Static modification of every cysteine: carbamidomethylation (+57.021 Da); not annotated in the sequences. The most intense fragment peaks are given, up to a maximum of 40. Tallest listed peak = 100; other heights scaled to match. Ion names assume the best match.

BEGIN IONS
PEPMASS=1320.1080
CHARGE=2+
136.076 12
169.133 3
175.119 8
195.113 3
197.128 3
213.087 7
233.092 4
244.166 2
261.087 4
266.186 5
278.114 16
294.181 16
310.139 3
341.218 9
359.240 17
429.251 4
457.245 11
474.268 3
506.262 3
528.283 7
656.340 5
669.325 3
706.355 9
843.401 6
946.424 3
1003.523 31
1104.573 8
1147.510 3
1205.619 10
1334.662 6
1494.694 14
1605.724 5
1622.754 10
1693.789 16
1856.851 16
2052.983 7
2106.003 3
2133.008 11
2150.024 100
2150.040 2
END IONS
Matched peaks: immonium Y at 136.076, int(PV-28) at 169.133, y1 at 175.119, int(PP) at 195.113, int(PV) at 197.128, int(PD) at 213.087, b2-17 at 261.087, b2 at 278.114, int(PPV) at 294.181, int(PDP) at 310.139, y3 at 359.240, y4-17 at 457.245, y4 at 474.268, int(PDPPV) at 506.262, int(PPVYA) at 528.283, int(PPVYAQ) at 656.340, int(PDPPVY) at 669.325, y6 at 706.355, b8 at 946.424, y9 at 1003.523, y10 at 1104.573, y11 at 1205.619, y12 at 1334.662, y13 at 1494.694, y14-17 at 1605.724, y14 at 1622.754, y15 at 1693.789, y16 at 1856.851, y18 at 2052.983, y19-17 at 2133.008, y19 at 2150.024
Call: YNPDPPVYAQCETTPSITMDAIR
Probability correct: 0.99
PTMs: only the fixed ones
Molecular formula: C114H175N29O39S2
Calculated monoisotopic mass: 2638.2043 Da
Precursor mass error: -1.1 ppm
Bond coverage: 15 of 22
Observed mass: 2638.201 Da

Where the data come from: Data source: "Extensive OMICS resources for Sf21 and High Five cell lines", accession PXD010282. The study's record names Spodoptera frugiperda and Trichoplusia ni. Enzymatic digestion was performed using trypsin. Fragment peaks have been charge-reduced to 1+ wherever their charge could be determined.